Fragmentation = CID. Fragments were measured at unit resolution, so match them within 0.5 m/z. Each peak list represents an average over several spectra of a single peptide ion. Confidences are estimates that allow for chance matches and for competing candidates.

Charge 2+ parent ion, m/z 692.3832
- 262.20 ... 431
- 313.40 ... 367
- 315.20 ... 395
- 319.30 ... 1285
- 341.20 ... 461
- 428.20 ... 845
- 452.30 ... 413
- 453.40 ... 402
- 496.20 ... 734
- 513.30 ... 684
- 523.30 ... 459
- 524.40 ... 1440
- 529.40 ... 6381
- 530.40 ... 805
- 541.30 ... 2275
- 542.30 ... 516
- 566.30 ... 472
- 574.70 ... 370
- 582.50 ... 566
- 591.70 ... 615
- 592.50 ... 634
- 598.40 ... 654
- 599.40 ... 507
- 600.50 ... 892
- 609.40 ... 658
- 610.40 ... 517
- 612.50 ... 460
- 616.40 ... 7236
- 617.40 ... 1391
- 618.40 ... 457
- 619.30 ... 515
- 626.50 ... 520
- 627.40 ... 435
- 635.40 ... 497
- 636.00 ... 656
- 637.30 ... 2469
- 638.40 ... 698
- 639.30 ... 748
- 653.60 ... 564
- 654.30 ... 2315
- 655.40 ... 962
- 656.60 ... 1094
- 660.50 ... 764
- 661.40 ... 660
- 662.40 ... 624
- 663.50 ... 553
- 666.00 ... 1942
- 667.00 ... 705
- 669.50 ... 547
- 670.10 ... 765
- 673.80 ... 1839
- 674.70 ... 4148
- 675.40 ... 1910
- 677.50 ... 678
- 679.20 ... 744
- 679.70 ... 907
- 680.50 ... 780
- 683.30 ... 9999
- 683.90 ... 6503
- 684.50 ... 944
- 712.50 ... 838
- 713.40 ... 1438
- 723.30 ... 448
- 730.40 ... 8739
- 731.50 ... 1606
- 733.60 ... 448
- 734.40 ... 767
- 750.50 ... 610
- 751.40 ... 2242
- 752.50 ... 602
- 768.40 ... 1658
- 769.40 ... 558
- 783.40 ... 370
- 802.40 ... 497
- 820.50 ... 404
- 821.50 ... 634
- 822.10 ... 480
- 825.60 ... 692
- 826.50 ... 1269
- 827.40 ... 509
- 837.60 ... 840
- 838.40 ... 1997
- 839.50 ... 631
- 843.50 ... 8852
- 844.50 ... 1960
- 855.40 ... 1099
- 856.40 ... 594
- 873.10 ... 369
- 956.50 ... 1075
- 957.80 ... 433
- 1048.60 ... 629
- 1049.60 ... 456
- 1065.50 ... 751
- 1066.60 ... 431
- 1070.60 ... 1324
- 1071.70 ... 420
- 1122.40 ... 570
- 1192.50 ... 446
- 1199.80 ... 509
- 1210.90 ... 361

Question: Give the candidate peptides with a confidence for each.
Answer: IAENLLNSPLGSR
Confidence: near certain, 99%

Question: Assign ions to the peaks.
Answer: 683.30 is precursor-H2O^2+, 843.50 is y8, 730.40 is y7, 616.40 is y6, 529.40 is y5, 637.30 is b6-NH3, 654.30 is b6, 541.30 is b5, 751.40 is b7-NH3, 838.40 is b8-NH3, 844.50 is y8 M+1, 768.40 is b7, 731.50 is y7 M+1, 524.40 is b5-NH3, 713.40 is y7-NH3, 617.40 is y6 M+1, 1070.60 is y10, 319.30 is y3, 826.50 is y8-NH3, 855.40 is b8, 956.50 is y9, 655.40 is b6 M+1, 600.50 is y11^2+, 428.20 is b4, 530.40 is y5 M+1, 638.40 is b6-NH3 M+1, 513.30 is a5, 598.40 is y6-H2O, 839.50 is b8-NH3 M+1, 1048.60 is b10-NH3, 750.50 is b7-H2O, 752.50 is b7-NH3 M+1, 856.40 is b8 M+1, 769.40 is b7 M+1, 542.30 is b5 M+1, 827.40 is y8-NH3 M+1, 523.30 is b5-H2O, 1049.60 is b10-NH3 M+1, 262.20 is y2, 1071.70 is y10 M+1

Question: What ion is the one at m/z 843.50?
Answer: It is y8 at m/z 843.50: the last 8 residues (LNSPLGSR), charge 1+.

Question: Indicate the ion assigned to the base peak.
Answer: The ion precursor-H2O^2+ gives the peak at m/z 683.30; it corresponds to the whole peptide after loss of water.

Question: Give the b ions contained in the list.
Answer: b4, b5, b6, b7 and b8.